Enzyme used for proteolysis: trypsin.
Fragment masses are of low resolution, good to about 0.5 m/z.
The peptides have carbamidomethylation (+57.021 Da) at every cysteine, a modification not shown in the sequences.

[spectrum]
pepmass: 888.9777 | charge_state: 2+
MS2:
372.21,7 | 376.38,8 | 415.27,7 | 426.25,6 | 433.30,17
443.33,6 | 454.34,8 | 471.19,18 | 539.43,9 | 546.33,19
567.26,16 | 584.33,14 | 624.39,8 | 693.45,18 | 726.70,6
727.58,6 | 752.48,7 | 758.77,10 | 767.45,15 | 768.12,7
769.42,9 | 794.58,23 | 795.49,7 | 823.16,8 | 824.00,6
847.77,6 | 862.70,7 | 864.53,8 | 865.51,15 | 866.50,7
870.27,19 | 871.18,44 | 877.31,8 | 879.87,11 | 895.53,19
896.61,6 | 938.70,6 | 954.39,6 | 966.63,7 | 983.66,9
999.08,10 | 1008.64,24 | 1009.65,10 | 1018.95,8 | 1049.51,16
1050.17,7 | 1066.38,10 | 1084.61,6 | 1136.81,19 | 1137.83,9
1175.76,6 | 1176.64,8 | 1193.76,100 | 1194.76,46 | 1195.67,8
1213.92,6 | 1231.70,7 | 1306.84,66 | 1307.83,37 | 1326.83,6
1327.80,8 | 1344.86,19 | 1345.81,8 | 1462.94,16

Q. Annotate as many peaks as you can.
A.
372.21,b4
376.38,y3
415.27,y4-18
433.30,y4
443.33,a5
454.34,b5-17
471.19,b5
546.33,y5
567.26,b6-17
584.33,b6
624.39,b7-17
693.45,y6
752.48,b8-17
767.45,y15(2+)
769.42,b8
794.58,y7
795.49,y7 isotope
823.16,y16-18(2+)
864.53,b9-18
865.51,b9-17
866.50,b9-17 isotope
879.87,precursor-18(2+)
895.53,y8
896.61,y8 isotope
966.63,b10-17
983.66,b10
1008.64,y9
1009.65,y9 isotope
1084.61,b11
1136.81,y10
1137.83,y10 isotope
1175.76,y11-18
1176.64,y11-17
1193.76,y11
1194.76,y11 isotope
1231.70,b12
1306.84,y12
1307.83,y12 isotope
1326.83,b13-18
1327.80,b13-17
1344.86,b13
1345.81,b13 isotope
1462.94,y14

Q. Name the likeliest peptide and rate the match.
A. NEAGVLGQITTFLGTQK
Confidence: 99%
Alternatives: none found

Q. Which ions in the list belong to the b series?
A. b4, b5, b6, b8, b10, b11, b12 and b13.

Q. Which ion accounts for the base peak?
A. You are looking at y11 at m/z 1193.76, which corresponds to the last 11 residues (GQITTFLGTQK), charge 1+.